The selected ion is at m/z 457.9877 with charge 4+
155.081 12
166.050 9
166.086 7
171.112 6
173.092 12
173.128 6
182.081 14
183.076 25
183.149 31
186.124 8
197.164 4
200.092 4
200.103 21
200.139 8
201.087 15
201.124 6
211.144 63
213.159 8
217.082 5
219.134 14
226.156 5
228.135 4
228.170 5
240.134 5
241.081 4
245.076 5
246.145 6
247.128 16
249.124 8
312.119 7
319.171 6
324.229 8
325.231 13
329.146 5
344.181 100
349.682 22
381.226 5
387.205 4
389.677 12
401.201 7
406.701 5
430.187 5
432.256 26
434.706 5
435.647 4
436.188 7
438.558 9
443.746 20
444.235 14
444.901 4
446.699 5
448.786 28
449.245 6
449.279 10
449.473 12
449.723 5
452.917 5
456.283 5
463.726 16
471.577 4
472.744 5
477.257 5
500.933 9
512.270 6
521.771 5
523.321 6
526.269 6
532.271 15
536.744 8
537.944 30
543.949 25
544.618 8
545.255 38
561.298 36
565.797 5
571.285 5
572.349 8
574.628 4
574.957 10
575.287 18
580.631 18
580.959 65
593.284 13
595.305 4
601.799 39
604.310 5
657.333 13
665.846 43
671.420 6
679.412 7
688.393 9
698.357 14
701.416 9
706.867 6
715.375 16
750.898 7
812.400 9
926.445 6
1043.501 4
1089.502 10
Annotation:
319.171 → y3 +RSG
432.256 → y4 +I
561.298 → y5 +E
698.357 → y6 +H
349.682 → y6++
812.400 → y7 +N
406.701 → y7++
926.445 → y8 +N
463.726 → y8++
1089.502 → y9 +Y
545.255 → y9++
601.799 → y10++ +L
665.846 → y11++ +K
444.235 → y11+++
715.375 → y12++ +V
477.257 → y12+++
750.898 → y13++ +A
500.933 → y13+++
543.949 → y14+++ +E
200.103 → b2 +AQ
329.146 → b3 +E
536.744 → y9-NH3++
593.284 → y10-NH3++
657.333 → y11-NH3++
706.867 → y12-NH3++
183.076 → b2-NH3
312.119 → b3-NH3
Best hit: AQEAVKLYNNHEIRSG 0.99
Matched intensity: 35%
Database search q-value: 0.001
Organism: Homo sapiens
Stretches of unproven order: A1-Q2, R14-G16

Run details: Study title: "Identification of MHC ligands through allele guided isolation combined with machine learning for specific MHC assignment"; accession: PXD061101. Origin (species): Homo sapiens. Experimental condition: strain: LP-1; material: cell line MHC class I immunopeptides; extract: sequential acetonitrile elution (mix). The samples were not digested with a protease. For these measurements the instrument was Q Exactive and fragmentation was done by HCD.